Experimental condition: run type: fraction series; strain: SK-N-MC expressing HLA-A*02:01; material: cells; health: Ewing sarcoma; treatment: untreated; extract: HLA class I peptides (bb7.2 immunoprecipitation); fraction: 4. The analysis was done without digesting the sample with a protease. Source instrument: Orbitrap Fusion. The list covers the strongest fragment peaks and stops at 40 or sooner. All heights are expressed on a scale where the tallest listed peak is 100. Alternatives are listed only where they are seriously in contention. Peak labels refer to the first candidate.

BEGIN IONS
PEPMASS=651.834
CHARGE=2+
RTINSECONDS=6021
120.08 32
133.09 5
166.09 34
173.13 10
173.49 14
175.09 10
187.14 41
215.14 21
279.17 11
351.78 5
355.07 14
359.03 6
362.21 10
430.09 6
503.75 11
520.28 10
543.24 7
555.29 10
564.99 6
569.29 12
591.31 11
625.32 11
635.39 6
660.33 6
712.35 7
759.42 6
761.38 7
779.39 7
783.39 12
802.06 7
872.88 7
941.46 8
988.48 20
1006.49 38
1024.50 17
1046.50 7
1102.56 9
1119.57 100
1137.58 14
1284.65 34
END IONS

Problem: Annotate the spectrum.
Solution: y1 +F = 166.09, y2 +L = 279.17, y6 = 625.32, y7 +S = 712.35, y8 +A = 783.39, y10 +GT = 941.46, b2 +TL = 215.14, b3 +F = 362.21, b5 +GT = 520.28, b6 +A = 591.31, b8 +ST = 779.39, b11 +GTS = 1024.50, b12 +L = 1137.58, b7-H2O = 660.33, b8-H2O = 761.38, b11-H2O = 1006.49, b12-H2O = 1119.57, a2 = 187.14, immonium F = 120.08

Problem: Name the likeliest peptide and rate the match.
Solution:
1) TLFGTASTGTSLF 0.99

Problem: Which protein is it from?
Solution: Nuclear pore complex protein Nup98-Nup96 (NUP98, P52948), residues 90 to 102.

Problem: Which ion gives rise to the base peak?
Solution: The peak at m/z 1119.57 is assigned to b12-H2O, which represents the first 12 residues (TLFGTASTGTSL), charge 1+ after loss of water.

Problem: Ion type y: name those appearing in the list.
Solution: y1, y2, y6, y7, y8 and y10.

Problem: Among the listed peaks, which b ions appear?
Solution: b2, b3, b5, b6, b8, b11 and b12.